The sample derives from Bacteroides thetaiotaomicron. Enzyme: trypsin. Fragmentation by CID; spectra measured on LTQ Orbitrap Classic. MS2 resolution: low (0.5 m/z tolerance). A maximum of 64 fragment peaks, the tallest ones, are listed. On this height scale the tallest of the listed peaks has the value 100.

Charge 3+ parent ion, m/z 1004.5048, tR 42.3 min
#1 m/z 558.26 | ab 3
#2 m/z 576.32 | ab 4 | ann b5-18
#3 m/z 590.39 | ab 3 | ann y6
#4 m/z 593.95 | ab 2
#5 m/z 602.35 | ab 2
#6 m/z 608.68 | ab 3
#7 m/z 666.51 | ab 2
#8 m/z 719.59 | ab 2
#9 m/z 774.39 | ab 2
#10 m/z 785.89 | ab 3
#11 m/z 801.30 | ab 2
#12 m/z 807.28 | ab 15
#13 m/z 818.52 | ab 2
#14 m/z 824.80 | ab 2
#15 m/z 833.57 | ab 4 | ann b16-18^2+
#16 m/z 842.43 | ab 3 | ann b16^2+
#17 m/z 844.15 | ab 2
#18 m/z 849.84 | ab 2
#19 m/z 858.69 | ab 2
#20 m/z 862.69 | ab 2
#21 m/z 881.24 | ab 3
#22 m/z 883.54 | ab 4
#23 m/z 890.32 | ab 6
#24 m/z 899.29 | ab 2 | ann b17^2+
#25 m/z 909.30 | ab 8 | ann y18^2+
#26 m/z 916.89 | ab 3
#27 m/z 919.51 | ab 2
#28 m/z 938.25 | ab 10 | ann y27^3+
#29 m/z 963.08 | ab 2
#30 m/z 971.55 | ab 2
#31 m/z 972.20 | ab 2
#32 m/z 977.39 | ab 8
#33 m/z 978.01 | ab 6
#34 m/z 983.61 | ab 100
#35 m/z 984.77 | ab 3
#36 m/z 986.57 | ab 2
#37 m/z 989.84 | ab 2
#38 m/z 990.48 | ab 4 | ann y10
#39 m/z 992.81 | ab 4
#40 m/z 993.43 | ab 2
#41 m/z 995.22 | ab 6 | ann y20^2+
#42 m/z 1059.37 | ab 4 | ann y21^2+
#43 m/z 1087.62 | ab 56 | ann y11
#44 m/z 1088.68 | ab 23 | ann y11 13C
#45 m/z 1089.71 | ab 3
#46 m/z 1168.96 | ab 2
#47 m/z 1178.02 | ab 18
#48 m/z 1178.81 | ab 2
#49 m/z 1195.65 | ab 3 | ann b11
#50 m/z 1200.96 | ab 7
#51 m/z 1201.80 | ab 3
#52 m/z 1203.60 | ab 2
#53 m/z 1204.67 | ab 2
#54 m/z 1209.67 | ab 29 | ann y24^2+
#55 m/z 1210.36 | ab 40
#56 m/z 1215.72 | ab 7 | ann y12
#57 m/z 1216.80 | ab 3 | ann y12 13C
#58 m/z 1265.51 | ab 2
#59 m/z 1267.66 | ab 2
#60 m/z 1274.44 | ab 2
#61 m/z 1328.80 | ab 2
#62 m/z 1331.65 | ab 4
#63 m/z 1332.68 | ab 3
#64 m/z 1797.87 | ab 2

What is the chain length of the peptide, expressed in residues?
29 residues in total.

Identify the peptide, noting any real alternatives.
VTYTEPGM(ox)KGDTATNTLKPATVESGATVR (confidence 98%)